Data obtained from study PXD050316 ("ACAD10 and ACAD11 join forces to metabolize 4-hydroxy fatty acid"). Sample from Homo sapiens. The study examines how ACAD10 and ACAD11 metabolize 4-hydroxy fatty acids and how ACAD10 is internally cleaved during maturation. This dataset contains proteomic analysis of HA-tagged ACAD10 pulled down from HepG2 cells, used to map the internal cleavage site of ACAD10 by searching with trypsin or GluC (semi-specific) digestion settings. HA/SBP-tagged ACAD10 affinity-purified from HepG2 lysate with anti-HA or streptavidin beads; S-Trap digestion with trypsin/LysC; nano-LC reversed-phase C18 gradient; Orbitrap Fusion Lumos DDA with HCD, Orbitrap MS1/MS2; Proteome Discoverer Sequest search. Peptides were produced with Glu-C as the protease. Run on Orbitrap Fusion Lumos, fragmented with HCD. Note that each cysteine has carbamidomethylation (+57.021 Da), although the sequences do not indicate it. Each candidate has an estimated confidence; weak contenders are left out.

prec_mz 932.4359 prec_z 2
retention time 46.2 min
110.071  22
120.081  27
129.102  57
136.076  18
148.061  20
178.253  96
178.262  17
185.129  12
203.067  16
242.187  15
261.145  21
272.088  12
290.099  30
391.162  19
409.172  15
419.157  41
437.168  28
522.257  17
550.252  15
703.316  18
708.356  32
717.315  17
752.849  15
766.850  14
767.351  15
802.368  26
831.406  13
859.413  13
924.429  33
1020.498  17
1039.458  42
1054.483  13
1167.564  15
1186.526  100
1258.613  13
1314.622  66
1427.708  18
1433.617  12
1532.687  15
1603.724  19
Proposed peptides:
- SDSFLKFDSEPSAVALE, carrying a sodium ion in place of a proton (+21.982 Da) at an undetermined site: very likely
Protein: Protein SON (SON, P18583); Taxon: Homo sapiens; Observed mass: 1862.857 Da
Interpreted peaks:
148.061	y1
261.145	y2
924.429	y9
1039.458	y10
1186.526	y11
1314.622	y12
1427.708	y13
831.406	y15^2
203.067	b2
290.099	b3
437.168	b4
550.252	b5
1433.617	b13
717.315	b13^2
1532.687	b14
766.850	b14^2
1603.724	b15
802.368	b15^2
272.088	b3-H2O
419.157	b4-H2O
409.172	a4
522.257	a5
185.129	int. AL
242.187	int. LK
120.081	imm F
767.351	b14^2 iso1